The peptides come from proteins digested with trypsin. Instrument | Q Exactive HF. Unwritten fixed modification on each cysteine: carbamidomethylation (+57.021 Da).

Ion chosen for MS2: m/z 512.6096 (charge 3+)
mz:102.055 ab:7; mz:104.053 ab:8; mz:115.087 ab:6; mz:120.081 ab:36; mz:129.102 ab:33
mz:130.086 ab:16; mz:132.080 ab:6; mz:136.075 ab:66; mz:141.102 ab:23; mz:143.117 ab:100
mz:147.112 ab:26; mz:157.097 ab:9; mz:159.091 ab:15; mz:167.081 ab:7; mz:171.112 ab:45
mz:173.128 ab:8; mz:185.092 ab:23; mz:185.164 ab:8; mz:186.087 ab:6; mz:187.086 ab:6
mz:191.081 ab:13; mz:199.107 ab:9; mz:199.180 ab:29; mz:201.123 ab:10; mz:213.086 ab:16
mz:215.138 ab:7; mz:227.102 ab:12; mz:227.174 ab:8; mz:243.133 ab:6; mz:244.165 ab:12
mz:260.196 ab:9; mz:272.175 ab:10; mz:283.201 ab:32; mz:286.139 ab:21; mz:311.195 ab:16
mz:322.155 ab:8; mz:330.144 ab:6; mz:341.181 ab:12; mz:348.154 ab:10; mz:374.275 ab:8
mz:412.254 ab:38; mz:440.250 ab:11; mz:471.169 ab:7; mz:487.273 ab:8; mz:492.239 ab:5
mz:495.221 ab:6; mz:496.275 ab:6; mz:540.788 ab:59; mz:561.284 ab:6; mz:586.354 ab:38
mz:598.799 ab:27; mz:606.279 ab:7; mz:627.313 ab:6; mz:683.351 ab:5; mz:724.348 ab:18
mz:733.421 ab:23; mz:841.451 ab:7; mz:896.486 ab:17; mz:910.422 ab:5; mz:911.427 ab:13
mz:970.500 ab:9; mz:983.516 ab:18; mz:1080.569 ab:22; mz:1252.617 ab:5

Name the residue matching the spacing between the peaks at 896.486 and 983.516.
Difference 87.030, in line with serine (S) (residue mass 87.032).

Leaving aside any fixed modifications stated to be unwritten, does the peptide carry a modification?
No, none.

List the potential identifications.
- AVIGDPSYFPDKVK [very strong]

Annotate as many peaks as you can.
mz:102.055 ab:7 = none; mz:104.053 ab:8 = none; mz:115.087 ab:6 = none; mz:120.081 ab:36 = imm. F; mz:129.102 ab:33 = y(1)-H2O
mz:130.086 ab:16 = y(1)-NH3; mz:132.080 ab:6 = none; mz:136.075 ab:66 = imm. Y; mz:141.102 ab:23 = none; mz:143.117 ab:100 = a(2)
mz:147.112 ab:26 = y(1); mz:157.097 ab:9 = internal PS-CO; mz:159.091 ab:15 = none; mz:167.081 ab:7 = internal PS-H2O; mz:171.112 ab:45 = b(2)
mz:173.128 ab:8 = none; mz:185.092 ab:23 = internal PS; mz:185.164 ab:8 = none; mz:186.087 ab:6 = none; mz:187.086 ab:6 = none
mz:191.081 ab:13 = none; mz:199.107 ab:9 = none; mz:199.180 ab:29 = none; mz:201.123 ab:10 = none; mz:213.086 ab:16 = internal DP
mz:215.138 ab:7 = none; mz:227.102 ab:12 = none; mz:227.174 ab:8 = none; mz:243.133 ab:6 = none; mz:244.165 ab:12 = none
mz:260.196 ab:9 = none; mz:272.175 ab:10 = none; mz:283.201 ab:32 = none; mz:286.139 ab:21 = internal IGD; mz:311.195 ab:16 = none
mz:322.155 ab:8 = none; mz:330.144 ab:6 = internal PSY-H2O; mz:341.181 ab:12 = internal PDK; mz:348.154 ab:10 = internal PSY; mz:374.275 ab:8 = y(3)
mz:412.254 ab:38 = none; mz:440.250 ab:11 = internal PDKV; mz:471.169 ab:7 = none; mz:487.273 ab:8 = none; mz:492.239 ab:5 = none
mz:495.221 ab:6 = internal PSYF; mz:496.275 ab:6 = none; mz:540.788 ab:59 = y(9)^2; mz:561.284 ab:6 = none; mz:586.354 ab:38 = y(5)
mz:598.799 ab:27 = none; mz:606.279 ab:7 = none; mz:627.313 ab:6 = none; mz:683.351 ab:5 = y(12)^2; mz:724.348 ab:18 = none
mz:733.421 ab:23 = y(6); mz:841.451 ab:7 = none; mz:896.486 ab:17 = y(7); mz:910.422 ab:5 = none; mz:911.427 ab:13 = none
mz:970.500 ab:9 = none; mz:983.516 ab:18 = y(8); mz:1080.569 ab:22 = y(9); mz:1252.617 ab:5 = y(11)